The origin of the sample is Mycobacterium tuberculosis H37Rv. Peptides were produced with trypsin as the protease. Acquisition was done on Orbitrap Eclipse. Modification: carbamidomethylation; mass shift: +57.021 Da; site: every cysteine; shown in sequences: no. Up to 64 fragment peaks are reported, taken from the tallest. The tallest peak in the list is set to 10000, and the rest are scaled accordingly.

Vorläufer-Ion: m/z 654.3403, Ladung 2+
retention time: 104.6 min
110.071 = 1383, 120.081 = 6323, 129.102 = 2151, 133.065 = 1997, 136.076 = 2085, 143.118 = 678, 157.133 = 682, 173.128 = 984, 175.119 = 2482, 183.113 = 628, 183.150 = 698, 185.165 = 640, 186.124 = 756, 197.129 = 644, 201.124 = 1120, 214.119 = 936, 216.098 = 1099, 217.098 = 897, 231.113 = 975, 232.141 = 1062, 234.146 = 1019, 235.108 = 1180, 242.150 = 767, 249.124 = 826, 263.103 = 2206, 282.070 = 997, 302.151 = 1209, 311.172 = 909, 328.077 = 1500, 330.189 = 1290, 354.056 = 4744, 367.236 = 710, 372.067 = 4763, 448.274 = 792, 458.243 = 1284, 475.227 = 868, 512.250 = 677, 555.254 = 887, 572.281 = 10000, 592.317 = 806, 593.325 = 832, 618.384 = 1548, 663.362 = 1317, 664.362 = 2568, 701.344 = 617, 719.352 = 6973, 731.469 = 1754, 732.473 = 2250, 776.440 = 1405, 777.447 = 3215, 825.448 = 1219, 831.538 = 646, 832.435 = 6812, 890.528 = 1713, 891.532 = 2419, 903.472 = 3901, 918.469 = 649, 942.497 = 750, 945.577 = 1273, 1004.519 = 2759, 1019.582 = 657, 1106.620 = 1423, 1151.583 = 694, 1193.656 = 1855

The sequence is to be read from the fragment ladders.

Precursor at m/z 654.3403 and 2+, hence neutral mass 1306.666 Da.

Beginning at water plus a proton (19.018), read the y ions from the C-terminus:
y1 175.119: +156.101 = R
y2 232.141: +57.022 = G
y? 475.227: +243.086 = perhaps D + Q, or E + N, or G + W (order unknown)
y? 572.281: +97.054 = P
y? 719.352: +147.071 = F
y? 832.435: +113.083 = L/I
y? 903.472: +71.037 = A
y? 1004.519: +101.047 = T
y? 1151.583: +147.064 = F
MH+ minus the last y ion: 156.09 = perhaps R, or G + V (order unknown)

Putting the steps together: (156.09 Da)FTALFP(243.086 Da)GR. This is not a full sequence. Each L may be isoleucine.

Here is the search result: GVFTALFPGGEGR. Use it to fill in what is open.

GV accounts for the 156.09 gap (calc. 156.090).
GGE accounts for the 243.086 gap (calc. 243.086).
Calculated mass 1306.667 Da; observed 1306.666 Da.

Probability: 99%
Peaks accounted for: y1 175.119 | y2 232.141 | y5 475.227 | y6 572.281 | y7 719.352 | y8 832.435 | y9 903.472 | y10 1004.519 | y11 1151.583 | y6-NH3 555.254 | y7-H2O 701.344 | b5-H2O 458.243 | a2 129.102 | int. FT-H2O 231.113 | int. FT 249.124 | int. FPG 302.151 | imm(F) 120.081